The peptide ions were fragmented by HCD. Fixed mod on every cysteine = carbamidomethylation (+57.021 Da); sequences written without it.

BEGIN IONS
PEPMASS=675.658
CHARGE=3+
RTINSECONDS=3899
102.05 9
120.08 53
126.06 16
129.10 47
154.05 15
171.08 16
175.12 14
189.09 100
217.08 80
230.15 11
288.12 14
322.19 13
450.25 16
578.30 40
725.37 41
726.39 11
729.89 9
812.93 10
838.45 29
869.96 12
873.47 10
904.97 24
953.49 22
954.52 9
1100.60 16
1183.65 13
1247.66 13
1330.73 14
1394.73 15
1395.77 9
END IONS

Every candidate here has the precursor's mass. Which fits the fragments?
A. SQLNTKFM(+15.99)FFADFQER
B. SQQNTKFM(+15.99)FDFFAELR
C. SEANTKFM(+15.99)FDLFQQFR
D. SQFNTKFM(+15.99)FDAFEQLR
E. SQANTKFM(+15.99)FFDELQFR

Result: C, SEANTKFM(+15.99)FDLFQQFR. How many b and y ions match? 1 for A, 1 for B, 9 for C, 1 for D and 3 for E.

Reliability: almost certain, 99%
Annotation:
  189.09 a2
  217.08 b2
  120.08 imm F
  725.37 y5
  578.30 y4
  838.45 y6
  953.49 y7
  450.25 y3
  175.12 y1
  288.12 b3
  322.19 y2
  230.15 TK internal
  102.05 imm E